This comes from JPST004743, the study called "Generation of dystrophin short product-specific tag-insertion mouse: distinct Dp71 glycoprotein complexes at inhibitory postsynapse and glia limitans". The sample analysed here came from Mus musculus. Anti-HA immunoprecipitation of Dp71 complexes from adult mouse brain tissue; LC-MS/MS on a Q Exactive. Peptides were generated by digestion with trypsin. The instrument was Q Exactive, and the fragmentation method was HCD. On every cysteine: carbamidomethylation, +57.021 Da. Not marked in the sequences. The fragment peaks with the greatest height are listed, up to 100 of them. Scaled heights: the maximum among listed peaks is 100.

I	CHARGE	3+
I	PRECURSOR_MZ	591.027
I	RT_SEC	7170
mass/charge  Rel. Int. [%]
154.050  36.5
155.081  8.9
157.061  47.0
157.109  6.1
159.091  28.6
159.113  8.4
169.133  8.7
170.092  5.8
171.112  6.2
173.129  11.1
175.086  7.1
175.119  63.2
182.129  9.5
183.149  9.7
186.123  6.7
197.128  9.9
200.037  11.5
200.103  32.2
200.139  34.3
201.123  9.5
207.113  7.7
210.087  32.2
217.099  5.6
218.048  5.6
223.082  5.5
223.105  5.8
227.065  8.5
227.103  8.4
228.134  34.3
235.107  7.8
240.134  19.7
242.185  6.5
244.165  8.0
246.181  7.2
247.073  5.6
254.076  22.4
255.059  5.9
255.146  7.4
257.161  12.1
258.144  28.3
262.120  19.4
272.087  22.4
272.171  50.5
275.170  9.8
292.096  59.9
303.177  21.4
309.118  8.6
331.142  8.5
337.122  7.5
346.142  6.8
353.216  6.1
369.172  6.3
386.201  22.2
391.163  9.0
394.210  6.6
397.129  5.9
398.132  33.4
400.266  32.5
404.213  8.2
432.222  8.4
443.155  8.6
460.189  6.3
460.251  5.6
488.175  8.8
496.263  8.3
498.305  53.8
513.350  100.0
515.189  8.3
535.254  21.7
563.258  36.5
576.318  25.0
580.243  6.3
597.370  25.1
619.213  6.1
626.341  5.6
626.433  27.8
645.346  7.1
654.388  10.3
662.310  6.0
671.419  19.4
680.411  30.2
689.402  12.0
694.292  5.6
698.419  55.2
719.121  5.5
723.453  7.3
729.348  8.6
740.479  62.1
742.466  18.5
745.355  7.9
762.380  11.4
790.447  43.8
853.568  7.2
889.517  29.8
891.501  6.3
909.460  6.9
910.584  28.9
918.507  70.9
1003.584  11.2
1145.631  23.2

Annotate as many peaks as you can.
157.109 -> y1-H2O; 175.119 -> y1; 255.146 -> y2-NH3; 272.171 -> y2; 400.266 -> y3; 498.305 -> b4; 513.350 -> y4; 597.370 -> b5; 626.433 -> y5; 680.411 -> b6-H2O; 698.419 -> b6; 723.453 -> y6-NH3; 740.479 -> y6; 853.568 -> y7; 910.584 -> y8; 918.507 -> b8; 1145.631 -> b10

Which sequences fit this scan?
RVLEVTYGINIIKPR (99%)